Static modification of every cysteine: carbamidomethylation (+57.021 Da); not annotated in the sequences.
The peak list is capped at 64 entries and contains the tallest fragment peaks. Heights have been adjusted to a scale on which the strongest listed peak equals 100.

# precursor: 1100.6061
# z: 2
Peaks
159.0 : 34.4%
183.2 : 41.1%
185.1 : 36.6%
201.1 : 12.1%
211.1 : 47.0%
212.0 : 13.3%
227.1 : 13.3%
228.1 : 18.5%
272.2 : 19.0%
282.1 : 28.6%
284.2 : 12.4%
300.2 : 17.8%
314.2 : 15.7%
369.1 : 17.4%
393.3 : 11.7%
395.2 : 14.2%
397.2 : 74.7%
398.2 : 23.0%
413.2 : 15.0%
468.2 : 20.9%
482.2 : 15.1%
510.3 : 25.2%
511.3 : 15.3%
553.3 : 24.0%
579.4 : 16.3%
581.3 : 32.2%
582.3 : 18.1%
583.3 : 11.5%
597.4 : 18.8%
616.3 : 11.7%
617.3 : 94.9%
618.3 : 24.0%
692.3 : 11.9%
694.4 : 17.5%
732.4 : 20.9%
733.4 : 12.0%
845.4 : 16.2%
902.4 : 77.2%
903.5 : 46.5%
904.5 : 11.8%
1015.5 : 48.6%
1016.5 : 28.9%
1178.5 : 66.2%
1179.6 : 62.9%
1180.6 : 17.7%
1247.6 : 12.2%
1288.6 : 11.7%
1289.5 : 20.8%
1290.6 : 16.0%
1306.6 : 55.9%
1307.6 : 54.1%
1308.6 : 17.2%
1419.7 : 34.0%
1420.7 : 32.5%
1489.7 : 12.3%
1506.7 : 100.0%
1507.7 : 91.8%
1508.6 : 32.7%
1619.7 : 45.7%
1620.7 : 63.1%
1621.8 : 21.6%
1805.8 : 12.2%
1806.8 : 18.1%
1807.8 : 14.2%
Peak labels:
- 159.0: imm. W
- 185.1: y1 or b2
- 282.1: b3
- 314.2: y2
- 395.2: b4
- 413.2: y3
- 553.3: a5
- 581.3: b5
- 617.3: y5
- 618.3: y5 isotope
- 694.4: b6
- 732.4: y6
- 733.4: y6 isotope
- 845.4: y7
- 902.4: y8
- 903.5: y8 isotope
- 1015.5: y9
- 1016.5: y9 isotope
- 1178.5: y10
- 1288.6: y11-H2O
- 1289.5: y11-NH3
- 1290.6: y11-NH3 isotope
- 1306.6: y11
- 1307.6: y11 isotope
- 1419.7: y12
- 1420.7: y12 isotope
- 1489.7: y13-NH3
- 1506.7: y13
- 1507.7: y13 isotope
- 1619.7: y14
- 1805.8: y15
Peptide candidates:
1) ALPLWLSLQYLGLDGFVER(+10) 99%
Modified residues: a heavy SILAC label on R19 | Elemental formula: C99[13C]6H160N20[15N]4O27 | Calculated mass: 2199.1967 Da | Precursor mass error: +0.4 ppm | Matched intensity: 60% | Neutral mass: 2199.198 Da | Order not shown by the fragments: A1-P3, G15-F16, E18-R19

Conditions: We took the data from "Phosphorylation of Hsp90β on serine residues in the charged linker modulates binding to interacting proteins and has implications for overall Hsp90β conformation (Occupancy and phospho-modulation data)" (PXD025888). The sample analysed here came from Homo sapiens. The instrument was Orbitrap Fusion. The fragment scans are low resolution (about ±0.5 m/z).